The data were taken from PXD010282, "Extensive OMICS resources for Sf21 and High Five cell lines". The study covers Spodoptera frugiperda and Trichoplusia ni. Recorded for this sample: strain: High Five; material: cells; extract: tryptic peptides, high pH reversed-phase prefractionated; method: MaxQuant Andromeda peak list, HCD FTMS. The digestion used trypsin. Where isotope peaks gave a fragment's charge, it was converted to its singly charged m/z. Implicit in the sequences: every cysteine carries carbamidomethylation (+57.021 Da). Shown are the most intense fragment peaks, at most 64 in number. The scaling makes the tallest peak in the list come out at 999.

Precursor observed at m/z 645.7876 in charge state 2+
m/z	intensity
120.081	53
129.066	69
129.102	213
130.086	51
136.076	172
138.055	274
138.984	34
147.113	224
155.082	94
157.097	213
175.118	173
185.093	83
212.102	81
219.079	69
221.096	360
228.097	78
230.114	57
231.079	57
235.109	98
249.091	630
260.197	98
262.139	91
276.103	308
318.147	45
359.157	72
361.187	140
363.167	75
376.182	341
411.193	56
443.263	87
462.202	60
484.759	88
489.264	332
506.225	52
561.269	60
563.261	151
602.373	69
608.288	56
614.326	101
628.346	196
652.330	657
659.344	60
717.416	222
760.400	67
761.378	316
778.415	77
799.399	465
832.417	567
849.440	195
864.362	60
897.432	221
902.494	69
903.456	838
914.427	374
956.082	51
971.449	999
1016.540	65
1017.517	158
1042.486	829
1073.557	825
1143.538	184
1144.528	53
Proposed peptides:
1) M(ox)TAGN(deam)FYLNDK, probability 0.70
2) M(ox)TAGN(deam)FYINDK, probability 0.30
Precursor neutral mass: 1289.561 Da
Fragment assignments for the leading candidate: 971.45 (y8+) | 1042.49 (y9+) | 652.33 (y5+) | 249.09 (b2+) | 799.40 (y6+) | 914.43 (y7+) | 221.10 (a2+) | 376.18 (y3+) | 489.26 (y4+) | 147.11 (y1+) | 129.10 (y1-H2O+) | 1143.54 (y10+) | 136.08 (immonium Y) | 563.26 (y10-H2O++) | 262.14 (y2+) | 185.09 (b2-CH4SO+) | 212.10 (internal TAG-H2O) | 359.16 (y3-NH3+) | 129.07 (internal AG) | 231.08 (b2-H2O+) | 230.11 (internal TAG) | 120.08 (immonium F) | 506.23 (internal YLND) | 130.09 (y1-NH3+)